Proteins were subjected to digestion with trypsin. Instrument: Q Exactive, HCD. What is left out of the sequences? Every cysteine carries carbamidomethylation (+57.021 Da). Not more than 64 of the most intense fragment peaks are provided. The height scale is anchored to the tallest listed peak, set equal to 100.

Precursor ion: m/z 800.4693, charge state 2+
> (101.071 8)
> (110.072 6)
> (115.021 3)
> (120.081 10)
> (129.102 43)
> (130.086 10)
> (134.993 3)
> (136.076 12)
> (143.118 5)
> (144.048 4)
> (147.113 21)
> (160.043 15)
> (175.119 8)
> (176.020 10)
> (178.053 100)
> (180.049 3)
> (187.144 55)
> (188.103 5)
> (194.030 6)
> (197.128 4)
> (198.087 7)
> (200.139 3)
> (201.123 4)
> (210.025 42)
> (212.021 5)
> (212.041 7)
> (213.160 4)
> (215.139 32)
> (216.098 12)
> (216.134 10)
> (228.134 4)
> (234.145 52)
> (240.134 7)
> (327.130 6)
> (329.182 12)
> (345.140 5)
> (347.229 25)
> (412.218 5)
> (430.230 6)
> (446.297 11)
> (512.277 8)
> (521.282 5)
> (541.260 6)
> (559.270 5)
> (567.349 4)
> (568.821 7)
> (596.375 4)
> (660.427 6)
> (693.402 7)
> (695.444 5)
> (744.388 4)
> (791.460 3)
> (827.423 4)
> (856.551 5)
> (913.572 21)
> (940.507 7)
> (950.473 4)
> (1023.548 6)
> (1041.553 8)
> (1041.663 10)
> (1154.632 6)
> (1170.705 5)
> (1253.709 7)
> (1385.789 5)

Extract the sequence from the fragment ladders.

With m/z 800.4693 and charge 2+, the precursor has a neutral mass of 1598.924 Da.

The y ladder begins at 19.018 (water plus a proton) and is read from the C-terminus:
y1 147.113: +128.095 = K
y2 234.145: +87.032 = S
y3 347.229: +113.084 = L/I
y4 446.297: +99.068 = V
y6 660.427: +214.130 = tentatively L/I + T, order unknown
y8 856.551: +196.124 = tentatively P + V, order unknown
y9 913.572: +57.021 = G
y10 1041.663: +128.091 = K
y11 1170.705: +129.042 = E
y13 1385.789: +215.084 = tentatively N + T, or Q + S, order unknown
From the final y ion to the full peptide (MH+): 214.14 = tentatively L/I + T, order unknown

The b ladder begins at 1.007 (a proton) and is read from the N-terminus:
b2 215.139: +214.132 = tentatively L/I + T, order unknown
b3 329.182: +114.043 = N
b4 430.230: +101.048 = T
b5 559.270: +129.040 = E
b7 744.388: +185.118 = tentatively G + K, order unknown
b9 940.507: +196.119 = tentatively P + V, order unknown
b10 1041.553: +101.046 = T
b11 1154.632: +113.079 = L/I
b12 1253.709: +99.077 = V
MH+ less water exceeds the last b ion by 328.21, corresponding to an unread stretch

Sequence with mass gaps: <gap 214.132>NTEKG<gap 196.119>TLVLSK. Read L as L or I.

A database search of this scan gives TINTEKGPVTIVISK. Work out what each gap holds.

214.132 = TI (calculated 214.132)
196.119 = PV (calculated 196.121)
Calculated mass 1598.924 Da; observed 1598.924 Da.

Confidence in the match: 0.99
Peaks accounted for: 129.102 = y(1)-18; 130.086 = y(1)-17; 147.113 = y(1); 187.144 = a(2); 188.103 = internal-NT-28; 197.128 = b(2)-18; 198.087 = internal-NT-18; 200.139 = internal-IN-28; 201.123 = internal-VT; 213.160 = internal-IV; 215.139 = b(2); 216.098 = internal-NT; 216.134 = y(2)-18; 228.134 = internal-IN; 234.145 = y(2); 327.130 = internal-NTE-18; 329.182 = b(3); 345.140 = internal-NTE; 347.229 = y(3); 412.218 = b(4)-18; 430.230 = b(4); 446.297 = y(4); 512.277 = b(10)-18^2; 521.282 = b(10)^2; 541.260 = b(5)-18; 559.270 = b(5); 568.821 = b(11)-18^2; 660.427 = y(6); 693.402 = y(13)^2; 744.388 = b(7); 791.460 = prec-18^2; 856.551 = y(8); 913.572 = y(9); 940.507 = b(9); 1023.548 = b(10)-18; 1041.553 = b(10); 1041.663 = y(10); 1154.632 = b(11); 1170.705 = y(11); 1253.709 = b(12); 1385.789 = y(13)